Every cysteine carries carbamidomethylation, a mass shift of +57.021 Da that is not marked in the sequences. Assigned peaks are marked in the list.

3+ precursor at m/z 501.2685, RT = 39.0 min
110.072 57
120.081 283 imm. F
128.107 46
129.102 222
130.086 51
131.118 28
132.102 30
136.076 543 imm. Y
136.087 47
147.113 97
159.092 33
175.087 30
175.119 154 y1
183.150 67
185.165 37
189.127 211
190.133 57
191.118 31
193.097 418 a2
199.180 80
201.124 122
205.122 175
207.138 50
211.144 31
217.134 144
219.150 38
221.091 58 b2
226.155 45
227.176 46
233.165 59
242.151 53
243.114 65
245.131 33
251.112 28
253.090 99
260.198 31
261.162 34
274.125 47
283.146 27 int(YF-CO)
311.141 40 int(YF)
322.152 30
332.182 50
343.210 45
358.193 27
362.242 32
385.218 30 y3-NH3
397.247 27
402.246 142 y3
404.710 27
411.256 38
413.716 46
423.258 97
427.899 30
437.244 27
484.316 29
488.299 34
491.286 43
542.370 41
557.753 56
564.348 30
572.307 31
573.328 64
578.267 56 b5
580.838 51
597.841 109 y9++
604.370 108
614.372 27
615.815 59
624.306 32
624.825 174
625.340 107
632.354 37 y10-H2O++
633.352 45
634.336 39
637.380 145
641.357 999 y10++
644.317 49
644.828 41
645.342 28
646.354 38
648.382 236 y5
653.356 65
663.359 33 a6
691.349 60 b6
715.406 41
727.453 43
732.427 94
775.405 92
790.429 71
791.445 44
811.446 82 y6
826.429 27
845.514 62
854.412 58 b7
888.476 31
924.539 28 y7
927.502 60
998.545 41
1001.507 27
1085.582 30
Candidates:
#1 GYSNRLYFVNLR | 99%
Mods: none
Elemental formula: C69H104N20O18
Theoretical neutral mass: 1500.7837 Da
Mass error: -0.1 ppm
Order not fixed by the main ion series: G1-Y2, N4-R5, F8-V9, N10-L11

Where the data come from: Conditions of this sample: run type: standard. The technique used to fragment the peptides was HCD. The sample consists of synthetic peptides.